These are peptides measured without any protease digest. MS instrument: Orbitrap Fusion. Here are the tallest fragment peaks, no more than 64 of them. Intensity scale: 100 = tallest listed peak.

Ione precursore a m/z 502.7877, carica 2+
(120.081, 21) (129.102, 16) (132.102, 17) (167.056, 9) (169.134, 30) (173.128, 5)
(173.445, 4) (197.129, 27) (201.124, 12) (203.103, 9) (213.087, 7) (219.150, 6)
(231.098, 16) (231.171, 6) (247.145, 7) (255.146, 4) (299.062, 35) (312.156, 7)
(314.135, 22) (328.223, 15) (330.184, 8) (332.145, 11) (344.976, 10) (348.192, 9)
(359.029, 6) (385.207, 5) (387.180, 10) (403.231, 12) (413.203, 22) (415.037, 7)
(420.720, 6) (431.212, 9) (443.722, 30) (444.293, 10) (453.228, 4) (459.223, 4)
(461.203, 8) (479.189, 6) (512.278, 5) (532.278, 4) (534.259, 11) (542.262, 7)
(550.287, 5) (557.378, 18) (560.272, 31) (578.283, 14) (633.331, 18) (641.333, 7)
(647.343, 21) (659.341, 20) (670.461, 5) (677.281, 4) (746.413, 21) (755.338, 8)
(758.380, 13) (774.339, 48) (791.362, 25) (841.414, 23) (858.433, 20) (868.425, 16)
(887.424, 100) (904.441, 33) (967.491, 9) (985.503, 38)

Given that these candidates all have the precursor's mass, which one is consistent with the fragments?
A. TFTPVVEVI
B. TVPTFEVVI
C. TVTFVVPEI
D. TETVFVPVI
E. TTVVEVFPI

Option D. How many b and y ions match? 2 for A, 3 for B, 2 for C, 7 for D and 2 for E.

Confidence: 99%
Marked peaks: 560.27 (b5-H2O) | 314.14 (b3-H2O) | 413.20 (b4-H2O) | 120.08 (imm F) | 659.34 (b6-H2O) | 132.10 (y1) | 231.10 (b2) | 328.22 (y3) | 578.28 (b5) | 332.15 (b3) | 203.10 (a2) | 431.21 (b4) | 348.19 (internal TVF) | 330.18 (internal TVF-H2O) | 213.09 (b2-H2O) | 231.17 (y2) | 550.29 (a5)